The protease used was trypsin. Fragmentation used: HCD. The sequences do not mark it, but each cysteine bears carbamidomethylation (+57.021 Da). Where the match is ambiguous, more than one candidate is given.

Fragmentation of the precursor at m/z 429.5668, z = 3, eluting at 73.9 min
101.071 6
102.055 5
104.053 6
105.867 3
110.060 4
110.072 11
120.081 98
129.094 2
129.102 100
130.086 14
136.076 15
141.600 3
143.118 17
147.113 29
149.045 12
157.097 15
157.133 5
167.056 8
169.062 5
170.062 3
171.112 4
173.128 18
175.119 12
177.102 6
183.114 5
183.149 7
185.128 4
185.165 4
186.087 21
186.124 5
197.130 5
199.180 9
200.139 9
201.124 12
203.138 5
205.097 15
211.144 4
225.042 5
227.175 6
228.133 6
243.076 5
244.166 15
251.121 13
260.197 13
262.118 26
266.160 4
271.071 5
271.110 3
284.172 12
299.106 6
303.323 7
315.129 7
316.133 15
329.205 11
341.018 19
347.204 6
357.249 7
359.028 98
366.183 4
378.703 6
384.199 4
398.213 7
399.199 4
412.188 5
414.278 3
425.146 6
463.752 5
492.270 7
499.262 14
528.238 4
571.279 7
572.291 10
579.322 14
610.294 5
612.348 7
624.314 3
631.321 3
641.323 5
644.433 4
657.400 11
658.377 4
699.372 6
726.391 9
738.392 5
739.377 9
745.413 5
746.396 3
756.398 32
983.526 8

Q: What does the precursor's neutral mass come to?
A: By the relation M = (m/z − 1.00728) × 3, M is 1285.679 Da.

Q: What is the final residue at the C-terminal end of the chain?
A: It is lysine (K).

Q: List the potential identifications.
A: GVFGGLGSLTNHK
Conf.: 0.99

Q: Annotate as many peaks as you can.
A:
110.072: Imm-H
120.081: Imm-F
129.102: a2+
130.086: y1-NH3+
147.113: y1+
157.097: b2+
228.133: internal-GGL
262.118: internal-FGG
266.160: y2-H2O+
284.172: y2+
378.703: y7++
398.213: y3+
463.752: y9++
492.270: y10++
499.262: y4+
612.348: y5+
699.372: y6+
738.392: y7-H2O+
739.377: y7-NH3+
756.398: y7+
983.526: y10+